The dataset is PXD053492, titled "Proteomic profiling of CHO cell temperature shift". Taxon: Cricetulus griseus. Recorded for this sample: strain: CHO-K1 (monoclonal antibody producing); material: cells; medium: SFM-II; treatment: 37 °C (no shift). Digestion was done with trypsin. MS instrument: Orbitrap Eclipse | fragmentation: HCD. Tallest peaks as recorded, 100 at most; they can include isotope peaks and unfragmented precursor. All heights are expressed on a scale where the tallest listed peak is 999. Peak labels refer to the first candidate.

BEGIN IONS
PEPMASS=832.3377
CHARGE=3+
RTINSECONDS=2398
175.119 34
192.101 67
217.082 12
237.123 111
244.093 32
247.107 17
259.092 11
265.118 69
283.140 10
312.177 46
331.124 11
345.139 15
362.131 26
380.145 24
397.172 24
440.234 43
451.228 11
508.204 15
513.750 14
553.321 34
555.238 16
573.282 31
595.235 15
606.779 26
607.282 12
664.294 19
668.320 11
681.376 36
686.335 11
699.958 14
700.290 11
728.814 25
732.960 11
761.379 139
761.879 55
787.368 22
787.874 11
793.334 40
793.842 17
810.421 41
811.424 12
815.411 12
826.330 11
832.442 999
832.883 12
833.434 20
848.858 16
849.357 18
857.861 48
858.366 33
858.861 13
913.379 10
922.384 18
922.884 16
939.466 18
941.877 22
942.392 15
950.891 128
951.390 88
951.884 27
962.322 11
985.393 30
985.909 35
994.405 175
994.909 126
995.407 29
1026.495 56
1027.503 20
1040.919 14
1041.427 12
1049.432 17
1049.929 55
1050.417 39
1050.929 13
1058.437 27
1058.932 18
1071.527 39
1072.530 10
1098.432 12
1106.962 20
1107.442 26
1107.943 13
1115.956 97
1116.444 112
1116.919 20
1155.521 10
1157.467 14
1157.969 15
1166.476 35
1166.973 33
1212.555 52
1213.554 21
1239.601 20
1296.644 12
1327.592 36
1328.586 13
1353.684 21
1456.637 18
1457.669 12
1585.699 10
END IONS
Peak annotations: y1+ = 175.12; internal TD = 217.08; a2+ = 237.12; internal DQ = 244.09; b2-H2O+ = 247.11; internal EE = 259.09; b2+ = 265.12; y2+ = 312.18; internal DQS = 331.12; internal TDQ = 345.14; b3-H2O+ = 362.13; b3+ = 380.15; y3+ = 440.23; b4+ = 508.20; y8++ = 513.75; y4+ = 553.32; b5+ = 595.24; y10++ = 606.78; y10++ 13C = 607.28; y11++ = 664.29; y5+ = 681.38; y12++ = 728.81; y13++ = 793.33; y13++ 13C = 793.84; y6+ = 810.42; y6+ 13C = 811.42; p-H2O+++ = 826.33; y14-H2O++ = 848.86; y14-H2O++ 13C = 849.36; y14++ = 857.86; y14++ 13C = 858.37; y14++ 13C2 = 858.86; y15-H2O++ = 913.38; y15++ = 922.38; y15++ 13C = 922.88; y7+ = 939.47; y16-H2O++ = 941.88; y16-NH3++ = 942.39; y16++ = 950.89; y16++ 13C = 951.39; y16++ 13C2 = 951.88; y17-H2O++ = 985.39; y17-NH3++ = 985.91; y17++ = 994.41; y17++ 13C = 994.91; y17++ 13C2 = 995.41; y8+ = 1026.50; y8+ 13C = 1027.50; y18-H2O++ = 1049.43; y18-NH3++ = 1049.93; y18++ = 1058.44; y18++ 13C = 1058.93; y19-H2O++ = 1106.96; y19-NH3++ = 1107.44; y19-NH3++ 13C = 1107.94; y19++ = 1115.96; y9+ = 1155.52; y20-H2O++ = 1157.47; y20-H2O++ 13C = 1157.97; y20++ = 1166.48; y20++ 13C = 1166.97; y10+ = 1212.56; y10+ 13C = 1213.55; y11+ = 1327.59; y11+ 13C = 1328.59; y12+ = 1456.64
Proposed peptide: YTDQSGEEEEDGESEEQLQHR - near certain, 99%
Calculated mass: 2494.0004 Da
Protein: Ubiquinone biosynthesis protein (Coq9, A0A8C2M0P7)
Residues the ladder does not order: none